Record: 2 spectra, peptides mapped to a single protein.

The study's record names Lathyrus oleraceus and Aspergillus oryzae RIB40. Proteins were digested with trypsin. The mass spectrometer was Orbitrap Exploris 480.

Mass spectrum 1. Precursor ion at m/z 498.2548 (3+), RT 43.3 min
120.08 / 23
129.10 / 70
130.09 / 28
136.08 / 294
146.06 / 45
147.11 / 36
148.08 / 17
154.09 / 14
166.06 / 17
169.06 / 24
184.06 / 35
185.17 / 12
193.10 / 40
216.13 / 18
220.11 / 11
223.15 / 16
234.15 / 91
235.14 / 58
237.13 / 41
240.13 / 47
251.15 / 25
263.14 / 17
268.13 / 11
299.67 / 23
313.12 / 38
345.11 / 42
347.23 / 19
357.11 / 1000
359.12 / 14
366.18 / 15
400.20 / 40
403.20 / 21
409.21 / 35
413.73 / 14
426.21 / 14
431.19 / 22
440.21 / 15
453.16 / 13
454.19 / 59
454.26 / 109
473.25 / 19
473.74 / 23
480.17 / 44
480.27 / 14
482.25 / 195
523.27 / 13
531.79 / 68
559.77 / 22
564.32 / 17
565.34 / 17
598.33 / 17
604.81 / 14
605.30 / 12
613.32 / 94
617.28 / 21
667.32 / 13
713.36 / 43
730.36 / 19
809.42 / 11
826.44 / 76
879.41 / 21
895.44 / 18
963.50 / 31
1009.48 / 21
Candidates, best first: {"[Gln->pyro-Glu]-QGVYVHLDNHISK": "99%"}
Explained peaks: y1 +K 147.11; y2 +S 234.15; y3 +I 347.23; y5 +NH 598.33; y5++ 299.67; y6 +D 713.36; y7 +L 826.44; y7++ 413.73; y8 +H 963.50; y8++ 482.25; y9++ +V 531.79; y10++ +Y 613.32; y10+++ 409.21; b2 +[Gln->pyro-Glu]-QG 169.06; b3 +V 268.13; b4 +Y 431.19; b6 +VH 667.32; b8 +LD 895.44; b9 +N 1009.48; y1-H2O 129.10; y1-NH3 130.09; y2-H2O 216.13; y7-NH3 809.42; y8-H2O++ 473.25; y8-NH3++ 473.74; y9-NH3++ 523.27; y10-NH3++ 604.81; a3 240.13; a4 403.20; int HLD 366.18; int YVH 400.20; imm. Y 136.08

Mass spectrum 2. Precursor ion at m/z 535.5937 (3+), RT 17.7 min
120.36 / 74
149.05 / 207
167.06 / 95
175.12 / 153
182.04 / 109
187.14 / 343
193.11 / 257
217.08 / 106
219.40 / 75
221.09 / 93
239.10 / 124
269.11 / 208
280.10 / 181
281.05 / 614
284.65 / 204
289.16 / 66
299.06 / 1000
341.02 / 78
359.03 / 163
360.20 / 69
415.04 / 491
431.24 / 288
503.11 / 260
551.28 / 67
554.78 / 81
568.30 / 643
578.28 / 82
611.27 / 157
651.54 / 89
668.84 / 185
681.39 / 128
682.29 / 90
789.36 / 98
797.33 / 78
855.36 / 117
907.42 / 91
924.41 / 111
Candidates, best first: {"HMVENANQIHAANR": "99%"}
Explained peaks: y1 +R 175.12; y2 +N 289.16; y3 +A 360.20; y4 +A 431.24; y5 +H 568.30; y5++ 284.65; y6 +I 681.39; y10++ 554.78; y12++ +VE 668.84; b2 +HM 269.11; b5 +VEN 611.27; b6 +A 682.29; b8 +NQ 924.41

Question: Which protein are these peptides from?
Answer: DNA, SC012 (AO090012000046, Q2UDS8, Aspergillus oryzae).

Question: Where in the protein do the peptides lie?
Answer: QGVYVHLDNHISK (148-160), HMVENANQIHAANR (250-263).

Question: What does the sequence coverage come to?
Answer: Residues covered: 27; residues in the protein: 430; coverage: 6%.